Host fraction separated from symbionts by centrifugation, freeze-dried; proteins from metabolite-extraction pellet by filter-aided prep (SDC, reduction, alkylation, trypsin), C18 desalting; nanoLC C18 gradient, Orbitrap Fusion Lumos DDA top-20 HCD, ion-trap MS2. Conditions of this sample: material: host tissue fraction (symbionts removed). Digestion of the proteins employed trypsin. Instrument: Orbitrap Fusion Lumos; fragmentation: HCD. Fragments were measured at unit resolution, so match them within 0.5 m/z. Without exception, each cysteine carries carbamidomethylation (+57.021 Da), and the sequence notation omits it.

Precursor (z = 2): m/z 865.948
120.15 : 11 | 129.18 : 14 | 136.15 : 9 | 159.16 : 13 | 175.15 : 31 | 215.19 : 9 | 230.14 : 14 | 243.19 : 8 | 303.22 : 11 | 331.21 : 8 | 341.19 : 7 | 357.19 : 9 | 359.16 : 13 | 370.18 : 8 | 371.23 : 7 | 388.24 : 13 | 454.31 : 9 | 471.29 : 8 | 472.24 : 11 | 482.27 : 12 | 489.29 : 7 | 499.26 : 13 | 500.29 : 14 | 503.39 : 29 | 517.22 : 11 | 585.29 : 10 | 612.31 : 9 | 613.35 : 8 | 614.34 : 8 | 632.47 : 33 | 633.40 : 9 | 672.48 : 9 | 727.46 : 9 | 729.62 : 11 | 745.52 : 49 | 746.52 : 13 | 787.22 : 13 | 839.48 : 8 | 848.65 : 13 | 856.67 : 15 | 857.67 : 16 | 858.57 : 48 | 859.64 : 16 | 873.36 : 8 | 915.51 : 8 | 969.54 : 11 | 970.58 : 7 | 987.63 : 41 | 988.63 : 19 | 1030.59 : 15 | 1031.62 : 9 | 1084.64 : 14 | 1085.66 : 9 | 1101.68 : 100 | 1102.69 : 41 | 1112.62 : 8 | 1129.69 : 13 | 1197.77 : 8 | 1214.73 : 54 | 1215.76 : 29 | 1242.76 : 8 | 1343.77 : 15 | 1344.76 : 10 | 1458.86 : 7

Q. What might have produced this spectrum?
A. GTNDELNELLESLKR
How sure: 0.99

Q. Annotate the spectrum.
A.
1101.68,y9
1214.73,y10
745.52,y6
858.57,y7
1102.69,y9+i
987.63,y8
632.47,y5
175.15,y1
503.39,y4
1215.76,y10+i
988.63,y8+i
859.64,y7+i
1343.77,y11
1084.64,y9-NH3
500.29,b5-NH3
388.24,b4
787.22,y13²⁺
499.26,b5-H2O
159.16,b2
746.52,y6+i
969.54,b9-NH3 or y8-H2O
517.22,b5
303.22,y2
1344.76,y11+i
672.48,y11²⁺
633.40,y5+i
1085.66,y9-NH3+i
727.46,y6-H2O
612.31,b6-H2O
614.34,y5-H2O
1197.77,y10-NH3
370.18,b4-H2O
873.36,b8
1458.86,y12
489.29,a5

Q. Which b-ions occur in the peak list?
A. b2, b4, b5 and b8.

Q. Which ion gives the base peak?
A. The ion at m/z 1101.68 is y9, corresponding to the last 9 residues (NELLESLKR), charge 1+.

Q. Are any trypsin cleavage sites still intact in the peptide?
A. Missed after K14; count 1.